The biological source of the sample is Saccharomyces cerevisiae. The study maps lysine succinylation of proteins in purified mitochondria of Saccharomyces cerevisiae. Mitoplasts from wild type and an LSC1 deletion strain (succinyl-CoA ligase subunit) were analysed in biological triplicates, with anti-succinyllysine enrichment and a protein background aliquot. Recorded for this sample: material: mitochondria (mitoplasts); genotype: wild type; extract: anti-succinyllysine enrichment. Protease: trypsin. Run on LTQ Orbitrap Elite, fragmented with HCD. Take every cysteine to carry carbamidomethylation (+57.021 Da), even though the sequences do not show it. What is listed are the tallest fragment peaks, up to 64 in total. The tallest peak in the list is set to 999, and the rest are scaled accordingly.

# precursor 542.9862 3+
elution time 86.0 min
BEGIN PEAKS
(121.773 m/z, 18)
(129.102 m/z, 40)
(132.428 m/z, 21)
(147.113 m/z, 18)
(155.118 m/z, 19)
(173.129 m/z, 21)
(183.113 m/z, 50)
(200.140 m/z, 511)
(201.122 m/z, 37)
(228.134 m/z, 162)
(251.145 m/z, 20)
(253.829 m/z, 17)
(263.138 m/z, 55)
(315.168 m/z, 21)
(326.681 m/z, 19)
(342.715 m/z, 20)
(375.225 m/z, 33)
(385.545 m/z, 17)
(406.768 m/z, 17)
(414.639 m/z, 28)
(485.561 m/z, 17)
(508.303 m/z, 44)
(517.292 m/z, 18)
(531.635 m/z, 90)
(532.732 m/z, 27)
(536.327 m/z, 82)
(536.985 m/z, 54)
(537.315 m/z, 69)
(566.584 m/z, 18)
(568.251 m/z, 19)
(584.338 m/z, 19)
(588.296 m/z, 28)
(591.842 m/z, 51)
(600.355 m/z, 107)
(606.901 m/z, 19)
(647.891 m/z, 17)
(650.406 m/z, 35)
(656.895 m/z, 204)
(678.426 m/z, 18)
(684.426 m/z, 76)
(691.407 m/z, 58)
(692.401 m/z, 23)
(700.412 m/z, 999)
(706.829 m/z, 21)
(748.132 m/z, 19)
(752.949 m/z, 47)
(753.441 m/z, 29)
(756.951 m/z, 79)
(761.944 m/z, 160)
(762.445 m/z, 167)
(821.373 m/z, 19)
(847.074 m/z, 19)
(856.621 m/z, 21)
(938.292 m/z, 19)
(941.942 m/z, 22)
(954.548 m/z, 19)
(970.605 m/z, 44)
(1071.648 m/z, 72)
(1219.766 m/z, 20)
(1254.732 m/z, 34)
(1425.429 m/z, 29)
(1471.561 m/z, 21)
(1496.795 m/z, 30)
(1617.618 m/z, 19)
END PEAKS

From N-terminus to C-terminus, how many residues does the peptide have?
Number of residues: 14.

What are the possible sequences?
NLSLQTGTKPVLK(succ)K - very likely; or NLSLQTGTKPVLKK(succ) - long shot

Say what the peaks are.
y1 (147.113) | y2 (375.225) | y5 (684.426) | y5(2+) (342.715) | y6(2+) (406.768) | y8 (970.605) | y9 (1071.648) | y9(2+) (536.327) | y10(2+) (600.355) | y11(2+) (656.895) | y12(2+) (700.412) | y13(2+) (756.951) | b2 (228.134) | b3 (315.168) | y1-H2O (129.102) | y10-NH3(2+) (591.842) | y11-H2O(2+) (647.891) | y12-H2O(2+) (691.407) | a2 (200.140) | parent-H2O(3+) (536.985) | parent-NH3(3+) (537.315) | LS-CO internal (173.129) | LS-H2O internal (183.113) | LS internal (201.122)

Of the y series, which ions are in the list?
y1, y2, y5, y6, y8, y9, y10, y11, y12 and y13.